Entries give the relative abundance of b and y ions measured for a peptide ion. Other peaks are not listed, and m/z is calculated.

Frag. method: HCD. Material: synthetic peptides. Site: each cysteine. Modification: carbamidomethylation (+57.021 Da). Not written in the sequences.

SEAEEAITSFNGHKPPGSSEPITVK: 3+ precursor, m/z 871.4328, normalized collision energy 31
147.113 57 y1
217.082 100 b2
246.181 7 y2
288.119 61 b3
347.229 25 y3
417.162 33 b4
546.204 13 b5
556.303 34 y11^2
557.366 24 y5
617.241 25 b6
620.351 7 y12^2
686.408 6 y6
688.880 3 y13^2
717.391 21 y14^2
730.325 16 b7
773.440 4 y7
917.494 1 y9
1014.547 10 y10
1028.466 1 b20^2
1111.599 73 y11
1163.090 14 y22^2
1239.694 3 y12

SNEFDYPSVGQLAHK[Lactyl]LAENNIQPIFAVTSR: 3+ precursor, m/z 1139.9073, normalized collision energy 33
175.119 9 y1
202.082 35 b2
262.151 4 y2
331.125 35 b3
363.199 13 y3
445.758 2 y8^2
462.267 9 y4
478.193 4 b4
533.304 15 y5
593.220 11 b5
623.351 1 y11^2
680.373 19 y6
756.284 7 b6
793.457 7 y7
890.509 100 y8
1005.542 4 y17^2
1018.568 47 y9
1039.437 1 b9
1041.061 2 y18^2
1097.603 4 y19^2
1131.652 17 y10
1190.143 7 y21^2
1239.677 3 y22^2
1245.695 10 y11
1283.193 3 y23^2
1331.719 41 y24^2
1359.738 15 y12
1413.251 9 y25^2
1470.764 5 y26^2
1488.781 11 y13
1544.299 1 y27^2
1559.818 18 y14
1608.820 1 y28^2
1672.902 14 y15
1858.897 1 b16
1873.018 7 y16

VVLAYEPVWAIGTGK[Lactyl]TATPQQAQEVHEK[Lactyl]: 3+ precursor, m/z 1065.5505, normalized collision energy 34
110.071 12 y1^2
199.144 100 b2
312.228 62 b3
383.265 28 b4
633.310 11 y10^2
675.371 8 b6
713.346 13 y5
772.424 11 b7
841.405 13 y6
912.442 11 y7
1040.501 9 y8
1265.612 70 y10
1366.660 15 y11
1437.697 13 y12
1456.783 10 b14
1538.745 22 y13
1795.882 7 y15
1953.951 10 y17

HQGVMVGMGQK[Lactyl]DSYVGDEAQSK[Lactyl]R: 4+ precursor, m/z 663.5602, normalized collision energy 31
162.077 2 b3^2
175.119 100 y1
221.126 7 y5^3
266.125 6 b2
323.146 4 b3
331.185 10 y5^2
355.176 43 b7^2
375.235 19 y2
422.215 52 b4
449.207 15 b9^2
462.267 58 y3
476.220 13 y12^3
531.265 17 y9^2
542.925 13 y13^3
553.255 37 b5
590.326 60 y4
612.796 6 y10^2
652.324 55 b6
661.363 72 y5
709.345 54 b7
790.405 22 y6
795.856 13 b14^2
813.884 2 y13^2
840.385 18 b8
897.407 32 b9
905.432 14 y7
962.454 100 y8
995.935 1 b18^2
1025.466 28 b10
1031.454 2 b19^2
1061.522 11 y9
1115.509 11 y19^2
1224.585 7 y10
1225.582 2 b11
1427.641 9 b13

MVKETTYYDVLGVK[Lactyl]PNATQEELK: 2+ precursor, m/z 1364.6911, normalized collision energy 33
147.113 8 y1
518.282 9 y4
646.341 14 y5
1029.521 100 y9
1229.637 54 y10
1328.706 14 y11
1385.727 52 y12
1498.811 13 y13

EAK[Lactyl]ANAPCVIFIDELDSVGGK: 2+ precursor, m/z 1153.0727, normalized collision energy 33
147.113 7 y1
201.087 8 b2
204.134 10 y2
261.156 47 y3
360.224 19 y4
401.203 100 b3
447.256 47 y5
472.240 17 b4
562.283 30 y6
586.283 10 b5
657.320 26 b6
675.367 25 y7
804.410 37 y8
919.437 48 y9
929.948 8 b16^2
1032.521 36 y10
1179.589 70 y11
1292.673 38 y12
1391.742 12 y13

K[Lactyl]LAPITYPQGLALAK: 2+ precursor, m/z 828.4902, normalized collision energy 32
147.113 4 y1
218.150 6 y2
314.207 55 b2
331.234 3 y3
385.245 100 b3
399.248 3 y8^2
402.271 7 y4
430.250 1 b7^2
478.776 1 b8^2
480.779 1 y9^2
482.297 3 b4
515.355 2 y5
542.805 1 b9^2
571.316 1 b10^2
572.377 7 y6
595.381 2 b5
627.858 1 b11^2
636.372 7 y12^2
663.377 1 b12^2
671.890 2 y13^2
696.429 1 b6
700.435 2 y7
797.488 52 y8
859.492 1 b7
960.551 15 y9
1061.599 21 y10
1141.625 1 b10
1174.683 5 y11
1271.736 45 y12
1325.746 1 b12
1342.773 17 y13
1455.857 1 y14

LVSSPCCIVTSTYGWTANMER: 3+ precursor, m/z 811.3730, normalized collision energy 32
175.119 44 y1
213.160 58 b2
300.192 20 b3
304.162 12 y2
387.224 8 b4
549.245 36 y4
564.251 4 y9^2
620.282 48 y5
644.307 7 b6
658.290 1 y11^2
708.814 3 y12^2
721.330 82 y6
804.338 20 b7
907.409 34 y7
917.422 10 b8
964.431 100 y8
1016.490 9 b9
1110.480 2 y19^2
1127.494 32 y9
1204.570 2 b11
1228.542 6 y10
1315.574 2 y11
1416.621 6 y12
1515.690 4 y13
1525.703 1 b14
1628.774 2 y14

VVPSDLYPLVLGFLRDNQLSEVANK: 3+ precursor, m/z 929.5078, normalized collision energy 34
147.113 17 y1
199.144 14 b2
261.156 34 y2
332.193 32 y3
431.261 20 y4
560.304 7 y5
647.336 15 y6
901.992 8 y16^2
1007.060 100 y18^2
1088.592 24 y19^2
1246.163 10 y22^2
1273.650 10 y11
1294.690 7 y23^2
1590.823 15 y14
1703.907 13 y15
1916.060 8 y17

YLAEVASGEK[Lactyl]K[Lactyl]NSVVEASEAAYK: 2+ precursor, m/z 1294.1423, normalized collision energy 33
147.113 22 y1
277.155 100 b2
310.176 53 y2
348.192 71 b3
381.213 37 y3
452.250 51 y4
477.234 56 b4
576.303 17 b5
581.293 27 y5
647.340 7 b6
668.325 56 y6
739.362 67 y7
791.393 6 b8
868.405 54 y8
967.473 65 y9
1066.542 27 y10
1153.573 30 y11
1267.616 33 y12
1467.733 28 y13
1667.849 13 y14
1853.913 13 y16
1940.945 9 y17